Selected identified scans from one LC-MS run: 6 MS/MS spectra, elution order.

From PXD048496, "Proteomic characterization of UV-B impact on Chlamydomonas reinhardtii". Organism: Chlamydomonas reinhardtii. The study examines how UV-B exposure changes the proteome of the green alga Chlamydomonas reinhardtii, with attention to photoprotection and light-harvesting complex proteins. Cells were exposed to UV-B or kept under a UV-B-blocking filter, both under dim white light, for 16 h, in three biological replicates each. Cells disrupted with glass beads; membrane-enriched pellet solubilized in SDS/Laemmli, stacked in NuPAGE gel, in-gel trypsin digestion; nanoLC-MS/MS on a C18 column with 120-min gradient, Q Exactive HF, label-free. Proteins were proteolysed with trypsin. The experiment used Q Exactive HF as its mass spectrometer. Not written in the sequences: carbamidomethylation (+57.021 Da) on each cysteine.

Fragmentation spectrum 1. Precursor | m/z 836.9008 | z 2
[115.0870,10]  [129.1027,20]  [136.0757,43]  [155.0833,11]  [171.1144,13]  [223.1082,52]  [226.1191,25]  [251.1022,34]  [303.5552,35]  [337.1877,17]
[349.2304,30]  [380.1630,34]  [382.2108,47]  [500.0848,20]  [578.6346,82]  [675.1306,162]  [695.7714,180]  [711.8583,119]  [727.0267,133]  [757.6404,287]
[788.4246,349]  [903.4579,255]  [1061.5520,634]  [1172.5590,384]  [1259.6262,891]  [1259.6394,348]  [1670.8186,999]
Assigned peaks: 1061.5520 (y10); 788.4246 (y7); 1259.6394 (y12); 903.4579 (y8); 711.8583 (y13^2); 223.1082 (a2); 136.0757 (immonium Y); 251.1022 (b2)
Proposed peptides:
  SYYPTSADASNVNKR	0.90

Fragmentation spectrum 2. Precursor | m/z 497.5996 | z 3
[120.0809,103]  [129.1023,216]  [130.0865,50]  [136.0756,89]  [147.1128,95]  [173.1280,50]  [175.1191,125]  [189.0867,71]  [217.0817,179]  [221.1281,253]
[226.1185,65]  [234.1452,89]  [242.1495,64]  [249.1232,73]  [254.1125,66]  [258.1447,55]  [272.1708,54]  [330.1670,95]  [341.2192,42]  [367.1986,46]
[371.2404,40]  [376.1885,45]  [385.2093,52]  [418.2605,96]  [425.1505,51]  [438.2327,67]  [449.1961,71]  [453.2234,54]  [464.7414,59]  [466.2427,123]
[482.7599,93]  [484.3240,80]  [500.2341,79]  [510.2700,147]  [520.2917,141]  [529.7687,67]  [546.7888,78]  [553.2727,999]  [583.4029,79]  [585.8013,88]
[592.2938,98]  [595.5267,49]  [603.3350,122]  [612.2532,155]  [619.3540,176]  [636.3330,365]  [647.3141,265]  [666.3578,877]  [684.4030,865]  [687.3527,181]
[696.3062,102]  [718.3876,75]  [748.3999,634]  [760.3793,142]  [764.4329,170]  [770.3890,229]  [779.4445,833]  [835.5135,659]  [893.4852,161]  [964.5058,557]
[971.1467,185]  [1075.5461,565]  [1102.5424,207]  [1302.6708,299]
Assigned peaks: 1075.5461 (y9-NH3); 964.5058 (y8); 636.3330 (y5); 129.1023 (y1-H2O); 764.4329 (y6); 893.4852 (y7); 603.3350 (y10^2); 120.0809 (immonium F); 147.1128 (y1); 482.7599 (y8^2); 546.7888 (y9^2); 438.2327 (y7-H2O^2); 258.1447 (a3); 130.0865 (y1-NH3); 341.2192 (int VLQ)
Proposed peptides:
  EGVLQAEKDFNLK	0.99

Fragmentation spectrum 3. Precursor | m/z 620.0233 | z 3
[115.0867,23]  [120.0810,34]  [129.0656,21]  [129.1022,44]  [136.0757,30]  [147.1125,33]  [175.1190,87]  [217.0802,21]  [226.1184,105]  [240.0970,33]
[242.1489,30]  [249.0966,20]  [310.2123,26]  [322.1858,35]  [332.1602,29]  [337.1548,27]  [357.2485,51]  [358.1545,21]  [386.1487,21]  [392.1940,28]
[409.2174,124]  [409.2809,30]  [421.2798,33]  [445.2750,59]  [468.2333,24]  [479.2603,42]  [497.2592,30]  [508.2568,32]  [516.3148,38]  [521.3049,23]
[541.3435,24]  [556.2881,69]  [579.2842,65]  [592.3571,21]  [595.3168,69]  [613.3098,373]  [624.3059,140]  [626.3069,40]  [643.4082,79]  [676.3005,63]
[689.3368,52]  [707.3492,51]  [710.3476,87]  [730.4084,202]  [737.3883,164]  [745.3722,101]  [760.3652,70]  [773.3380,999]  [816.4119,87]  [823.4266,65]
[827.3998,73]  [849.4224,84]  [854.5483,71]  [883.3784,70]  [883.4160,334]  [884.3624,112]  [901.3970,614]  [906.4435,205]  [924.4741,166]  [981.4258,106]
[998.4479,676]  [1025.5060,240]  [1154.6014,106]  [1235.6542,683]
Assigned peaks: 906.4435 (b10); 849.4224 (b9); 643.4082 (y6); 760.3652 (b8-H2O); 579.2842 (b6); 445.2750 (y4); 689.3368 (b7-H2O); 707.3492 (b7); 129.1022 (y1-H2O); 147.1125 (y1); 508.2568 (b5)
Proposed peptides:
  EAVAHAQAAGVPIVVAINK	0.90

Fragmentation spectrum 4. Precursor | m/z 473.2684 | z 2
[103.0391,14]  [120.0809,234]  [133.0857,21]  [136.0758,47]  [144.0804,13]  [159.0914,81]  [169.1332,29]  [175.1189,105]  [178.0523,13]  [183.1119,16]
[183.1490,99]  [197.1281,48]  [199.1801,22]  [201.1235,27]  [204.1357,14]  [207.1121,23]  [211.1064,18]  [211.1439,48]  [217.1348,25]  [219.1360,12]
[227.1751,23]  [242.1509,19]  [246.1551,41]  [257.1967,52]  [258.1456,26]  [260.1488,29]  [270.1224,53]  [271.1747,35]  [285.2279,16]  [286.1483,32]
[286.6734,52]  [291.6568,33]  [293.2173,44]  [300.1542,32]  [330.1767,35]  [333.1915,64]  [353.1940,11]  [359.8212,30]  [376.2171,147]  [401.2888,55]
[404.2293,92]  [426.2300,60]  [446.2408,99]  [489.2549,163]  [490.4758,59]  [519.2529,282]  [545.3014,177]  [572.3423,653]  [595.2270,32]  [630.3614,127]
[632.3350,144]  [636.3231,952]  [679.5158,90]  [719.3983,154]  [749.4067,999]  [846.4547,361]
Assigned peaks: 749.4067 (y5); 636.3231 (y4); 846.4547 (y6); 120.0809 (immonium F); 489.2549 (y3); 175.1189 (y1); 183.1490 (int PL-CO); 159.0914 (immonium W); 211.1439 (int PL); 197.1281 (b2); 286.1483 (y2-NH3); 169.1332 (a2)
Proposed peptides:
  VPLFWQR	0.99

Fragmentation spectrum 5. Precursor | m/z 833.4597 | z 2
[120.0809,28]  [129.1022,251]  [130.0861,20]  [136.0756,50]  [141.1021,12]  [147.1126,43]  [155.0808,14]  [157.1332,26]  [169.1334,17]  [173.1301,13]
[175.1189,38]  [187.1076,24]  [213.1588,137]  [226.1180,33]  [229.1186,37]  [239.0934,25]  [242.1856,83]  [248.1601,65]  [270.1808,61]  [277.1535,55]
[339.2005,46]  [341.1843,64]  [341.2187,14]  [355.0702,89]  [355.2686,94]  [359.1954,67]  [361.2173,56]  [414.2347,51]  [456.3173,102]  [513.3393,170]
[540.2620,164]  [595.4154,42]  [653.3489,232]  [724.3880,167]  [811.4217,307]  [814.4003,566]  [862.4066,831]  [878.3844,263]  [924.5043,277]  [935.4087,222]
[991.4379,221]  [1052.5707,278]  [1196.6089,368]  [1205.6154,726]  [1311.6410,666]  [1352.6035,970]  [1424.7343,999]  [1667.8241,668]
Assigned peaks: 1424.7343 (y14); 1311.6410 (y13); 1196.6089 (y12); 811.4217 (y7); 1052.5707 (y10); 924.5043 (y8); 129.1022 (y1-H2O); 653.3489 (y5); 724.3880 (y6); 540.2620 (y4); 355.2686 (b3); 242.1856 (b2); 359.1954 (y3-H2O); 248.1601 (y2); 414.2347 (int KLDG); 136.0756 (immonium Y); 147.1126 (y1); 130.0861 (y1-NH3)
Proposed peptides:
  LKLDGSGALSALYETK	0.99

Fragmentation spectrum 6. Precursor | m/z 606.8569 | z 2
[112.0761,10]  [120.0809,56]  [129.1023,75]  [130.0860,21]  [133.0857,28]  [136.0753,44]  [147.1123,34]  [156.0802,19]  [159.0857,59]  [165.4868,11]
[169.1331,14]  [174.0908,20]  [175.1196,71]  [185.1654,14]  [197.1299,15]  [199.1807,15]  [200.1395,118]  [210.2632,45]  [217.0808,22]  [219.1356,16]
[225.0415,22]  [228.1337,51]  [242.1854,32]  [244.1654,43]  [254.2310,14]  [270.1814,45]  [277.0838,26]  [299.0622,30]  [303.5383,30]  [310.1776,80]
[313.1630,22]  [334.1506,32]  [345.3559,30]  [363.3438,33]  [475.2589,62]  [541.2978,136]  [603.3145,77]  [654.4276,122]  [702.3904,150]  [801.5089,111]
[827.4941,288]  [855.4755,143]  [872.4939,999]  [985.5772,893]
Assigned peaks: 872.4939 (y9); 985.5772 (y10); 702.3904 (y7); 855.4755 (y9-NH3); 200.1395 (a2); 603.3145 (y6); 175.1196 (y1); 475.2589 (y5); 228.1337 (b2); 270.1814 (int GLV)
Proposed peptides:
  NILGLVQGATAR	0.99